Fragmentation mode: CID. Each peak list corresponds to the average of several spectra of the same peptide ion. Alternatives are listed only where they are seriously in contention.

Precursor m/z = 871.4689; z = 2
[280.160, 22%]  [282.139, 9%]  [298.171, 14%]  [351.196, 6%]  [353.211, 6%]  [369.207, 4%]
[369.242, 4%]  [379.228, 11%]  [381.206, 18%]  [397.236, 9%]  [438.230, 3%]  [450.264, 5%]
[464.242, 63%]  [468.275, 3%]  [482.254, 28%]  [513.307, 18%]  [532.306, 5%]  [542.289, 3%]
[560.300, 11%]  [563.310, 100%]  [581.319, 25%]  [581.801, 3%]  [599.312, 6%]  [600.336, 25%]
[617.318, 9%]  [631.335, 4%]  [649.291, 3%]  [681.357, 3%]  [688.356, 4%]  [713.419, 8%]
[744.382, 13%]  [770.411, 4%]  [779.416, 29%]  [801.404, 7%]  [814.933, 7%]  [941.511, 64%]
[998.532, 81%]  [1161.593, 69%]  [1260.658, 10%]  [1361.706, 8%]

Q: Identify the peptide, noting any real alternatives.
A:
#1 [Acetyl]-AAPVTVYGPMLSPAVAR, probability 0.99

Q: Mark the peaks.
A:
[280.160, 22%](int(PVT-H2O))  [282.139, 9%](b3)  [298.171, 14%](int(PVT))  [351.196, 6%](?)  [353.211, 6%](a4)  [369.207, 4%](int(APVT))
[369.242, 4%](?)  [379.228, 11%](?)  [381.206, 18%](b4)  [397.236, 9%](int(PVTV))  [438.230, 3%](?)  [450.264, 5%](?)
[464.242, 63%](b5-H2O)  [468.275, 3%](?)  [482.254, 28%](b5)  [513.307, 18%](y5)  [532.306, 5%](?)  [542.289, 3%](?)
[560.300, 11%](int(PVTVY))  [563.310, 100%](b6-H2O)  [581.319, 25%](b6)  [581.801, 3%](?)  [599.312, 6%](?)  [600.336, 25%](y6)
[617.318, 9%](int(PVTVYG))  [631.335, 4%](?)  [649.291, 3%](?)  [681.357, 3%](y13++)  [688.356, 4%](?)  [713.419, 8%](y7)
[744.382, 13%](b7)  [770.411, 4%](y15-H2O++)  [779.416, 29%](y15++)  [801.404, 7%](b8)  [814.933, 7%](y16++)  [941.511, 64%](y9)
[998.532, 81%](y10)  [1161.593, 69%](y11)  [1260.658, 10%](y12)  [1361.706, 8%](y13)